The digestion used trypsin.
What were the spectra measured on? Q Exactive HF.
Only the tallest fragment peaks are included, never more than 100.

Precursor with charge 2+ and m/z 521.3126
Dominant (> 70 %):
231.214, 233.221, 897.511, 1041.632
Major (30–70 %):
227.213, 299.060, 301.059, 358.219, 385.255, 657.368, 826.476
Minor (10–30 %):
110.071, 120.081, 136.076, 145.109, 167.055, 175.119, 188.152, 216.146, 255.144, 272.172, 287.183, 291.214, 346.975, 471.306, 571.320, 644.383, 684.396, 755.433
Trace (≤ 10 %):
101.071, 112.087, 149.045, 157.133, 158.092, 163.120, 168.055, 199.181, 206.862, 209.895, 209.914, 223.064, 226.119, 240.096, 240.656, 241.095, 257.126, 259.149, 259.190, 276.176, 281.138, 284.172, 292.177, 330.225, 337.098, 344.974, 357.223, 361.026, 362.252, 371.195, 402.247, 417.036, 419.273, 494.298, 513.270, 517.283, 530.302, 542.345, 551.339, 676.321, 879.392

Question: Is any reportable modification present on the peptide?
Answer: Yes. Modification(s): an iTRAQ 4-plex tag on the N-terminus.

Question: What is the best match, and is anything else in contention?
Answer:
  (itraq4)-AAAIADIPR (99%)

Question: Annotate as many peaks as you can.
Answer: 112.087 -> imm(R-NH3), 145.109 -> intact tag, 158.092 -> y1-NH3, 175.119 -> y1, 188.152 -> a1, 216.146 -> b1, 255.144 -> y2-NH3, 259.190 -> a2, 272.172 -> y2, 287.183 -> b2, 330.225 -> a3, 358.219 -> b3, 371.195 -> int(AIAD), 385.255 -> y3, 471.306 -> b4, 542.345 -> b5, 571.320 -> y5, 657.368 -> b6, 684.396 -> y6, 755.433 -> y7, 826.476 -> y8

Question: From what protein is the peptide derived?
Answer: 2-hydroxyacyl-CoA lyase (TRITD_3Av1G252500, A0A9R0RYP3, Triticum turgidum), residues 116 to 124; number of other genes with the same peptide: 2.

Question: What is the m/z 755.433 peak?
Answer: For m/z 755.433, the assignment is y7: the last 7 residues (AIADIPR), charge 1+.

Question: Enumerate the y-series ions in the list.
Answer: y1, y2, y3, y5, y6, y7 and y8.

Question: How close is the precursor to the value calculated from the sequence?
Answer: A theoretical m/z of 521.3123 puts the error at +0.6 ppm.